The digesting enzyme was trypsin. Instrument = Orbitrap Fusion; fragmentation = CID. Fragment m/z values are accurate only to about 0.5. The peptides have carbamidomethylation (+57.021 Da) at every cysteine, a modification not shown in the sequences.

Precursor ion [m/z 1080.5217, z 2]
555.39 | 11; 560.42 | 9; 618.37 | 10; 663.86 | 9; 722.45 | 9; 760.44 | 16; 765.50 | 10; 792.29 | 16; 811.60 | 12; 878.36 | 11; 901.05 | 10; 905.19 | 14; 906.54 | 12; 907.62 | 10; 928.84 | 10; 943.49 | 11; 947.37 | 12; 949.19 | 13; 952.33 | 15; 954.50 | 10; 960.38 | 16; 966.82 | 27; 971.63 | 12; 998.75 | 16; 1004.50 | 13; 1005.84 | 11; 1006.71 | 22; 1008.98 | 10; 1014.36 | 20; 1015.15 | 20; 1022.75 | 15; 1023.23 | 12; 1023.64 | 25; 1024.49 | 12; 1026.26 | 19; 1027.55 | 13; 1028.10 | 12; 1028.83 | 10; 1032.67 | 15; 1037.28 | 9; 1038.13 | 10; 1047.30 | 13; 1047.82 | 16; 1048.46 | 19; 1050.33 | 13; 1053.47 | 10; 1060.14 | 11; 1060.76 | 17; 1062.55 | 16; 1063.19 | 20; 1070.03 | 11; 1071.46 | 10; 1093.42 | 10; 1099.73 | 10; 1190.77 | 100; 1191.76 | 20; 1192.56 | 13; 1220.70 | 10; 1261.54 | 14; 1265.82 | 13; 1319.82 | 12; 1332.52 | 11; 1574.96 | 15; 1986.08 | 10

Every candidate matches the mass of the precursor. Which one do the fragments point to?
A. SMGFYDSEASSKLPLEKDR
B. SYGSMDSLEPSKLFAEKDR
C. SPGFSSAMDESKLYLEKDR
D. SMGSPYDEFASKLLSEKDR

Answer: B
Matches (b and y ions) = 5 for A, 10 for B, 5 for C and 4 for D.

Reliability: 99%
Explained peaks: {"1190.77": "y(10)", "1006.71": "y(8)", "1191.76": "y(10) 13C", "760.44": "y(13)++", "952.33": "b(9)-H2O", "1319.82": "y(11)", "878.36": "y(7)", "1093.42": "y(9)", "618.37": "y(5)", "765.50": "y(6)", "1986.08": "b(18)", "1071.46": "p-H2O++", "1037.28": "y(18)++"}